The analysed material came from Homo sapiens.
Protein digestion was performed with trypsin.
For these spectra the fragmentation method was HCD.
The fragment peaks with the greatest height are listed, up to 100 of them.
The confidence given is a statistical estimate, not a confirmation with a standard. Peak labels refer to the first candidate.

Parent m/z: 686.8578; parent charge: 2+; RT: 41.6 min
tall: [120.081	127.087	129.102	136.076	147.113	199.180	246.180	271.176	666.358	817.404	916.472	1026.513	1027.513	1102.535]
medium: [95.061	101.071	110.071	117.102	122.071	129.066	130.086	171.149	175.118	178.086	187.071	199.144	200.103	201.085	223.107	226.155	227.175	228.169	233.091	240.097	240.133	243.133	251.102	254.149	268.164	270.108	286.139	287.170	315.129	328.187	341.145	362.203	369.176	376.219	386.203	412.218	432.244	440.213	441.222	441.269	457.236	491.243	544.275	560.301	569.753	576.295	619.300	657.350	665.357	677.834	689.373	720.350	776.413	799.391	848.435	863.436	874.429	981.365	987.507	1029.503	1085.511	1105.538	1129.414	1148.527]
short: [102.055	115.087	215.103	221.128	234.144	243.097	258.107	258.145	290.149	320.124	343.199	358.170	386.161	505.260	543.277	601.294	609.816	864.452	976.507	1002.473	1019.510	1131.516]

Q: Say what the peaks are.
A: 147.113 = y1; 246.180 = y2; 432.244 = y4; 560.301 = y5; 817.404 = y7; 916.472 = y8; 987.507 = y9; 1102.535 = y10; 271.176 = b2; 386.203 = b3; 457.236 = b4; 129.102 = y1-H2O; 130.086 = y1-NH3; 228.169 = y2-H2O; 543.277 = y5-NH3; 799.391 = y7-H2O; 1085.511 = y10-NH3; 254.149 = b2-NH3; 369.176 = b3-NH3; 440.213 = b4-NH3; 115.087 = a1; 286.139 = internal-DAV; 315.129 = internal-QGE; 101.071 = immonium Q; 102.055 = immonium E

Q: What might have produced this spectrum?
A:
1. [Carbamyl]-VKDAVEQQGEVK: 99%

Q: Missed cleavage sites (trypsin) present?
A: n = 1; after K2.